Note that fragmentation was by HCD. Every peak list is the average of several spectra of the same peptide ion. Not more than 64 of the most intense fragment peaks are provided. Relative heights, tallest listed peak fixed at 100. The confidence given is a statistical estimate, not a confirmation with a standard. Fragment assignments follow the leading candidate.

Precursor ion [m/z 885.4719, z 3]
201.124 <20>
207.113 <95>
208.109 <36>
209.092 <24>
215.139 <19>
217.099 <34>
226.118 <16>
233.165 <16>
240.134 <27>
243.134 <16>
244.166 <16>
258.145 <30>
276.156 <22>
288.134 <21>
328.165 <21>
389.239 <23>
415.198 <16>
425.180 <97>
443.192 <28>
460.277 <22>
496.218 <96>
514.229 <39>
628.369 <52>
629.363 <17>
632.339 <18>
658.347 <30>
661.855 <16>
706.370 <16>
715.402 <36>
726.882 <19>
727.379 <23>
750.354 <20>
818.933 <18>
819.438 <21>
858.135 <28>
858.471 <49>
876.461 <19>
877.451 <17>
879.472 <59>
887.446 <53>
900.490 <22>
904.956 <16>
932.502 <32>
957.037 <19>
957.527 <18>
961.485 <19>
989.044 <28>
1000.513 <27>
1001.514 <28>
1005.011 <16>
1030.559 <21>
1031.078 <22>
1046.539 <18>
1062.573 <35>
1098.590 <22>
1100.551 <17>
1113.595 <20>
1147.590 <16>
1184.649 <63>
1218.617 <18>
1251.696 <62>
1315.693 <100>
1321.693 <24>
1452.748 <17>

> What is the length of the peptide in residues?
Its length is 25 residues.

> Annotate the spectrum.
y(2) +EK 276.156
y(3) +L 389.239
y(4) +A 460.277
y(6) +PA 628.369
y(7) +S 715.402
y(10) +AM(+15.99)I 1046.539
y(11) +T 1147.590
y(12) +A 1218.617
y(13) +P 1315.693
y(13)²⁺ 658.347
y(14) +H 1452.748
y(14)²⁺ 726.882
y(16)²⁺ +LA 818.933
y(18)²⁺ +NI 932.502
y(19)²⁺ +I 989.044
b(2) +QP 226.118
y(2)-H2O 258.145
y(13)-CH4SO 1251.696
y(18)-CH4SO²⁺ 900.490
y(19)-CH4SO²⁺ 957.037
b(2)-H2O 208.109
b(2)-NH3 209.092
b(4)-NH3 443.192
b(5)-NH3 514.229
b(8)-H2O 887.446
b(9)-H2O 1000.513
b(9)-NH3 1001.514
b(10)-H2O 1113.595
b(11)-H2O 1184.649
b(12)-H2O 1321.693
b(12)-NH3²⁺ 661.855
b(17)-H2O²⁺ 904.956
b(18)-H2O²⁺ 961.485
b(19)-H2O²⁺ 1005.011
p-H2O³⁺ 879.472
internal-IS 201.124
internal-LE-CO 215.139
internal-PAA 240.134
internal-LE 243.134
y(6) iso1 629.363
y(14)²⁺ iso1 727.379
y(16)²⁺ iso1 819.438
y(19)-CH4SO²⁺ iso1 957.527

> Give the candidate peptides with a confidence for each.
QPFSAFINILAHPATAM(+15.99)ISPAALEK [99%]

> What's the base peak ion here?
At m/z 1315.693: y(13), corresponding to the last 13 residues (PATAMISPAALEK), charge 1+.